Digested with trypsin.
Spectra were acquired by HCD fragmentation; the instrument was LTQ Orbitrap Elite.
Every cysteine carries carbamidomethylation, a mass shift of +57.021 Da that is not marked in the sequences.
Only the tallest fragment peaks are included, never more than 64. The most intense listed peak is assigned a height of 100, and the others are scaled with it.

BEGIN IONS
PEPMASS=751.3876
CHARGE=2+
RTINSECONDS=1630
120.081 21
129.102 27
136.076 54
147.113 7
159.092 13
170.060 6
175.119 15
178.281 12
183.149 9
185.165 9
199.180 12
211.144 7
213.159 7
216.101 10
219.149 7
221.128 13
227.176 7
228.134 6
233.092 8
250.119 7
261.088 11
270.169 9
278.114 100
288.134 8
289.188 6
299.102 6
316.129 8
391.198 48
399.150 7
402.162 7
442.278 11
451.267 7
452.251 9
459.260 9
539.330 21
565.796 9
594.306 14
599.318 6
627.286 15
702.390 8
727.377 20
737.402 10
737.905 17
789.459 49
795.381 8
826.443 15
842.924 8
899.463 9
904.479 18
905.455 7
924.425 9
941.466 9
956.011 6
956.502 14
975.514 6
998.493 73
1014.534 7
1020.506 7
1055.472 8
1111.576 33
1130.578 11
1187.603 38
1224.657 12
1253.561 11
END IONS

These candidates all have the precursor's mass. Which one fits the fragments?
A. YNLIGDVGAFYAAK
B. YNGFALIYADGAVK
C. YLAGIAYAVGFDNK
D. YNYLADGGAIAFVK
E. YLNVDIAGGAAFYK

It's A: YNLIGDVGAFYAAK. Matches among the b and y ions: 12 for A, 3 for B, 1 for C, 3 for D and 4 for E.

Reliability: 99%
Marked peaks: 147.113 is y1; 289.188 is y3; 452.251 is y4; 599.318 is y5; 727.377 is y7; 826.443 is y8; 941.466 is y9; 998.493 is y10; 1111.576 is y11; 1224.657 is y12; 278.114 is b2; 391.198 is b3; 129.102 is y1-H2O; 261.088 is b2-NH3; 250.119 is a2; 199.180 is int LI-CO; 227.176 is int LI; 228.134 is int NL; 120.081 is immonium F; 136.076 is immonium Y